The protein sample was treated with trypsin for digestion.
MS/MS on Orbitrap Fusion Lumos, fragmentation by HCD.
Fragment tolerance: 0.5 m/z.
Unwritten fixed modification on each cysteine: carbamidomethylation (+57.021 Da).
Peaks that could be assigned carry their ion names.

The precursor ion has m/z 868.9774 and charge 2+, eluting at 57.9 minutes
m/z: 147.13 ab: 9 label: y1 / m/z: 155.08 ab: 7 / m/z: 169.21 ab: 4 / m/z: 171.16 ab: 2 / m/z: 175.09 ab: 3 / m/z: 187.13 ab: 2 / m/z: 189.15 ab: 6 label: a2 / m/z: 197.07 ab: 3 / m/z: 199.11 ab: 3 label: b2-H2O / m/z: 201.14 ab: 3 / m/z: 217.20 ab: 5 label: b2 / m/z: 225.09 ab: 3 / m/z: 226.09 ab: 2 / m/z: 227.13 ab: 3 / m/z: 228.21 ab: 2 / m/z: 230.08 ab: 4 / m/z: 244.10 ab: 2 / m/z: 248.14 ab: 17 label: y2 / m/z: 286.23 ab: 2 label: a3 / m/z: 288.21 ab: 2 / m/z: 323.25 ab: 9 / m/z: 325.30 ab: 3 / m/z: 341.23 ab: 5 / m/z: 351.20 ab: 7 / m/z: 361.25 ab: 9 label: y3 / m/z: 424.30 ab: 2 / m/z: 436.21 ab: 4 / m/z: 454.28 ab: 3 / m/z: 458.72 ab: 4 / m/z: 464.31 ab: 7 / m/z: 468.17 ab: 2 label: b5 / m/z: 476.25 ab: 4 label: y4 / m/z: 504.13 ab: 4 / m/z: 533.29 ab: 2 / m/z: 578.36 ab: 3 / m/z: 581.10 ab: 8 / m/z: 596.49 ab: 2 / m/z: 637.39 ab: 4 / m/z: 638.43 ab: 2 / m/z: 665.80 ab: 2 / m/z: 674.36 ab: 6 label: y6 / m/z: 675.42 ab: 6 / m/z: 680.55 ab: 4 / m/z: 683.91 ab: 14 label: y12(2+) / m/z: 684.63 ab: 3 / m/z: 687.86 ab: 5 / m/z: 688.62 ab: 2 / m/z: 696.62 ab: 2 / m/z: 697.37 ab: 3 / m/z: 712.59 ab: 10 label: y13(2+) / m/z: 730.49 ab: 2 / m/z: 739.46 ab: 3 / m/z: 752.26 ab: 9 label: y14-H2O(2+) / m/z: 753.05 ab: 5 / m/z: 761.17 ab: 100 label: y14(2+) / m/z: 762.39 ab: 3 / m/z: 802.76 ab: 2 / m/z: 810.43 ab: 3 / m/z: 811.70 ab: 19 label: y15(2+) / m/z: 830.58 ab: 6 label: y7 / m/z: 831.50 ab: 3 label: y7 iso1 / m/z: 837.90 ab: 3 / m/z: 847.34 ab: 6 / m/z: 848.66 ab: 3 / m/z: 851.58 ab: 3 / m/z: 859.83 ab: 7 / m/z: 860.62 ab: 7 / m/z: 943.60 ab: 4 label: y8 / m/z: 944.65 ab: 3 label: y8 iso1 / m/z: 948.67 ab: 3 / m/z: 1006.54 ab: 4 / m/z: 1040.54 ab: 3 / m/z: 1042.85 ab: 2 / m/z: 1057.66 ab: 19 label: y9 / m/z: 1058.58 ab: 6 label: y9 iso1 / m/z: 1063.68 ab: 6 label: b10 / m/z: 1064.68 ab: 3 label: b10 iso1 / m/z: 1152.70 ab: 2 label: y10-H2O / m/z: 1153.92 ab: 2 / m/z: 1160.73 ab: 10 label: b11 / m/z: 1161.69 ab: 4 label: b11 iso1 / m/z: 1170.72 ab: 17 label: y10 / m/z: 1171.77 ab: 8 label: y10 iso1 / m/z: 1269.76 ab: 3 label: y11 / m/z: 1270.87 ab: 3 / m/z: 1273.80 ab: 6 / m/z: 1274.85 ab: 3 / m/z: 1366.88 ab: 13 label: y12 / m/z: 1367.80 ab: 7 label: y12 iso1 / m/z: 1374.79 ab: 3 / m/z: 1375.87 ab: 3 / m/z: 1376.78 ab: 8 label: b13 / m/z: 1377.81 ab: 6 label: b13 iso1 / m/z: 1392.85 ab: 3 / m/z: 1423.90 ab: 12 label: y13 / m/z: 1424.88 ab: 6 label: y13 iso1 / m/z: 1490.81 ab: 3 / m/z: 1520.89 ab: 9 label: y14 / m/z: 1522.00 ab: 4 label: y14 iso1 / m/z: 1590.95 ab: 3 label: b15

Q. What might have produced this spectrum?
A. DTPGPVLNLRPTDITK (prob. 99%)

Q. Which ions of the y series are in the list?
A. y1, y2, y3, y4, y6, y7, y8, y9, y10, y11, y12, y13, y14 and y15.

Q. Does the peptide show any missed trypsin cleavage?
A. There are none.